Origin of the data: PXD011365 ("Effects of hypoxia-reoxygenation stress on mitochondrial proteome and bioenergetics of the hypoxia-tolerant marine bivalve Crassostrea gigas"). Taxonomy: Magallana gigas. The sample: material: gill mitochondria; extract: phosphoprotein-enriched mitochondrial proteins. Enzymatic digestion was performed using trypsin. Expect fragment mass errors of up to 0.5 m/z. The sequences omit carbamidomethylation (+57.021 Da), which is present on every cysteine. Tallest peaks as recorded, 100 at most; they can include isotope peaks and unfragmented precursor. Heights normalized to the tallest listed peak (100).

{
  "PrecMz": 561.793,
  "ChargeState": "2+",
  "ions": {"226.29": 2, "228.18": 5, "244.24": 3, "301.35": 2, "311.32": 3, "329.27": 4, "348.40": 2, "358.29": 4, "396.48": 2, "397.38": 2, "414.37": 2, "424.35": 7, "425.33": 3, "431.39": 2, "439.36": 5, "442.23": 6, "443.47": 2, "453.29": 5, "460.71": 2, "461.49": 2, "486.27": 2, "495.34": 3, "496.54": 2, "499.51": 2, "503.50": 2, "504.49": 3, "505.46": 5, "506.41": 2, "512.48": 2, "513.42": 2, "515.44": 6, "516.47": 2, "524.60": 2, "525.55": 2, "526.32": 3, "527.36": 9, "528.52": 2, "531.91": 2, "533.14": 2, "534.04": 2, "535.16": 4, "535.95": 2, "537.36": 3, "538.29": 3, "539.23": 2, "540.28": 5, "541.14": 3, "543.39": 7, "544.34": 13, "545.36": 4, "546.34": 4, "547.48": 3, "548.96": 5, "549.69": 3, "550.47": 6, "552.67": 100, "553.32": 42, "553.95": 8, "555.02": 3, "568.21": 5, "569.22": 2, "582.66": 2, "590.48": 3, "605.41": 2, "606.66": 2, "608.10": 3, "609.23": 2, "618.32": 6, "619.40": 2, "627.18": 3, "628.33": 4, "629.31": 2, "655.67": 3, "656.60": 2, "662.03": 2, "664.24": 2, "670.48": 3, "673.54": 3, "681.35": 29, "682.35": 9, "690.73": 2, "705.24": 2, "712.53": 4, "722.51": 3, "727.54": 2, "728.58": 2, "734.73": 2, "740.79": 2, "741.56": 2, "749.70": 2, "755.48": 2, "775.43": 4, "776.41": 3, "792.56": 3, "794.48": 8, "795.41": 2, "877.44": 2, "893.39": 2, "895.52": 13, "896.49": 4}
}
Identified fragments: {"453.29": "y3+", "568.21": "y4+", "681.35": "y5+", "794.48": "y6+", "895.52": "y7+", "228.18": "b2+", "329.27": "b3+", "442.23": "b4+", "670.48": "b6+", "877.44": "y7-H2O+", "424.35": "b4-H2O+", "537.36": "b5-H2O+", "527.36": "a5+", "552.67": "prec-H2O++", "569.22": "y4+ isotope", "682.35": "y5+ isotope", "795.41": "y6+ isotope", "896.49": "y7+ isotope"}
Peptide candidates:
1) LNTIIDYDR, 0.99
Elemental formula: C49H79N13O17; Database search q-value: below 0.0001; Neutral mass: 1121.571 Da